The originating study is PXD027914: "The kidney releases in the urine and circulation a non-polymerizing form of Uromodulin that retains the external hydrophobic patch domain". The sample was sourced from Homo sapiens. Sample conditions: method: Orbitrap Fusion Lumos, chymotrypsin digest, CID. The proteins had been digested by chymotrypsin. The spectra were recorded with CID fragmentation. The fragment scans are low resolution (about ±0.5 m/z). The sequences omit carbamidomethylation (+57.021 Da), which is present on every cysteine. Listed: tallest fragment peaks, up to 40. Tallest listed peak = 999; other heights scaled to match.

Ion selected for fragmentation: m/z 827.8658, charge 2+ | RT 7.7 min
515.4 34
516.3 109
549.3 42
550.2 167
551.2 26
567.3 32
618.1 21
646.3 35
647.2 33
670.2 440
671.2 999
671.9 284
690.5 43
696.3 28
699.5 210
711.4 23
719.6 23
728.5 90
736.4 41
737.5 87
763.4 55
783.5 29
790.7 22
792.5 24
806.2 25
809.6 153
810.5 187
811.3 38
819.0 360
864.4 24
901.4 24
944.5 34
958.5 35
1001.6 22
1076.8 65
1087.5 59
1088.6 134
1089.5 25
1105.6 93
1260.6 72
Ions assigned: 549.3 [b(5)-H2O+], 550.2 [b(5)-NH3+ or y(4)+], 567.3 [b(5)+], 699.5 [y(12)++], 728.5 [b(13)-H2O++], 736.4 [y(6)+], 737.5 [b(13)++], 819.0 [precursor-H2O++], 864.4 [y(7)+], 901.4 [b(8)-H2O+], 958.5 [b(9)-H2O+], 1001.6 [y(8)+], 1087.5 [b(10)-H2O+], 1088.6 [y(9)+], 1089.5 [y(9)+ isotope], 1105.6 [b(10)+], 1260.6 [y(11)+]
Best hit: EKHGN(deam)SHQGEPRDY, confident, 98%
Modifications: deamidation on N5 | Elemental formula: C68H99N23O26 | Monoisotopic mass: 1653.7132 Da | Explained intensity: 36% | Cleavages seen: 8 of 13 | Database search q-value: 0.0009 | From protein: Keratin, type I cytoskeletal 10 (KRT10, P13645) | Organism: Homo sapiens | Precursor neutral mass: 1653.717 Da | Residues the ladder does not order: E1-K2, G4-N5, G9-E10, P11-D13